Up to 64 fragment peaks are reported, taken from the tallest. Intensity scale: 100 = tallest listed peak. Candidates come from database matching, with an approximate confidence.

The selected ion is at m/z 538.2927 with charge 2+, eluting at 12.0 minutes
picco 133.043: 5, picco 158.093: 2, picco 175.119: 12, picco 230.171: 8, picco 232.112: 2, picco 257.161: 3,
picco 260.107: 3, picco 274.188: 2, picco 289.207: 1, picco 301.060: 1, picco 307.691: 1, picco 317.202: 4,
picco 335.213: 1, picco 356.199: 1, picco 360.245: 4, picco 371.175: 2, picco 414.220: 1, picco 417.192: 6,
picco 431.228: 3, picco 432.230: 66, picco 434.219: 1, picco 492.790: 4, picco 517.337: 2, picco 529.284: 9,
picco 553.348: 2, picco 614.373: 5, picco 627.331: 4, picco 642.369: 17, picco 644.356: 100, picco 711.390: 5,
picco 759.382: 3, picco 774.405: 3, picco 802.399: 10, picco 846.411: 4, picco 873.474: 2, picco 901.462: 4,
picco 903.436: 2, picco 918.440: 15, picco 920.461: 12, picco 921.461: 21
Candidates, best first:
#1 [TMT6plex]-SDPIC[Carbamidomethyl]VR | high
Modifications: a TMT 6/10/11-plex tag on the N-terminus and carbamidomethylation on C5 | Monoisotopic mass: 1074.5695 Da | Error: +1.3 ppm | Intensity explained: 78% | Backbone bonds with an ion: 6 of 6 | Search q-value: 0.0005 | Measured neutral mass: 1074.571 Da | Stretches of unproven order: none
Peak assignments:
picco 133.043: 5 = immonium C(cam), picco 158.093: 2 = y(1)-NH3, picco 175.119: 12 = y(1), picco 230.171: 8 = intact tag, picco 232.112: 2 = C[Carbamidomethyl]V-CO internal, picco 257.161: 3 = y(2)-NH3,
picco 260.107: 3 = C[Carbamidomethyl]V internal, picco 274.188: 2 = y(2), picco 289.207: 1 = a(1), picco 301.060: 1 = n/a, picco 307.691: 1 = n/a, picco 317.202: 4 = b(1),
picco 335.213: 1 = n/a, picco 356.199: 1 = n/a, picco 360.245: 4 = n/a, picco 371.175: 2 = PIC[Carbamidomethyl] internal, picco 414.220: 1 = b(2)-H2O, picco 417.192: 6 = y(3)-NH3,
picco 431.228: 3 = n/a, picco 432.230: 66 = b(2), picco 434.219: 1 = y(3), picco 492.790: 4 = n/a, picco 517.337: 2 = n/a, picco 529.284: 9 = b(3),
picco 553.348: 2 = n/a, picco 614.373: 5 = a(4), picco 627.331: 4 = y(5)-NH3, picco 642.369: 17 = b(4), picco 644.356: 100 = y(5), picco 711.390: 5 = n/a,
picco 759.382: 3 = y(6), picco 774.405: 3 = a(5), picco 802.399: 10 = b(5), picco 846.411: 4 = n/a, picco 873.474: 2 = a(6), picco 901.462: 4 = b(6),
picco 903.436: 2 = n/a, picco 918.440: 15 = n/a, picco 920.461: 12 = n/a, picco 921.461: 21 = n/a

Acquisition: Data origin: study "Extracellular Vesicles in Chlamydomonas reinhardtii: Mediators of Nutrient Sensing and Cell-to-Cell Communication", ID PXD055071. The origin of the sample is Chlamydomonas reinhardtii. Recorded for this sample: material: extracellular vesicles from culture medium. Proteins were digested with trypsin. Spectra were recorded on Orbitrap Fusion using HCD fragmentation.